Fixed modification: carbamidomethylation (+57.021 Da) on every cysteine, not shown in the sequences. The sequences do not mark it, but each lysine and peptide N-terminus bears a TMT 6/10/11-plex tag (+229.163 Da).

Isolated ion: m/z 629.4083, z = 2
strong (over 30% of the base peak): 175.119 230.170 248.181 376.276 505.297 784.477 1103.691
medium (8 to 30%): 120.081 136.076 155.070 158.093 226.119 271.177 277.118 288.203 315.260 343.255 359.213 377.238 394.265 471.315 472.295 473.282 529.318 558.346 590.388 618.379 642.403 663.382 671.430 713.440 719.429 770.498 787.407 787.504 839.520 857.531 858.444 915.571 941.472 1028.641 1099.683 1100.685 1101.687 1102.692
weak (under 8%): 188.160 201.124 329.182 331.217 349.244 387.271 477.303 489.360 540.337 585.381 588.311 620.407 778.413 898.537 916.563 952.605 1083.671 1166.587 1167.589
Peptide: IQSLVSILR, probability 99%
Modifications: only the fixed ones
Elemental formula: C54[13C]4H105N14[15N]O15
Theoretical neutral mass: 1256.8019 Da
Error: +0.1 ppm
Peak identities: [(175.119, "y1"), (288.203, "y2"), (787.504, "y7"), (915.571, "y8"), (343.255, "b1"), (471.315, "b2"), (558.346, "b3"), (671.430, "b4"), (770.498, "b5"), (857.531, "b6"), (158.093, "y1-NH3"), (271.177, "y2-NH3"), (898.537, "y8-NH3"), (540.337, "b3-H2O"), (839.520, "b6-H2O"), (952.605, "b7-H2O"), (315.260, "a1"), (620.407, "prec-H2O^2"), (329.182, "int(QSL)"), (230.170, "tag ion")]

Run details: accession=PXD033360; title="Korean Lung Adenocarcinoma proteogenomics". The sample is from Homo sapiens. Sample conditions: material: lung tissue; clinical group: never-smoker lung adenocarcinoma without EGFR or ALK alteration; extract: tryptic peptides, high-pH reversed-phase fraction, global proteome; fraction: 7. The protease used was trypsin. Setup: Q Exactive, HCD.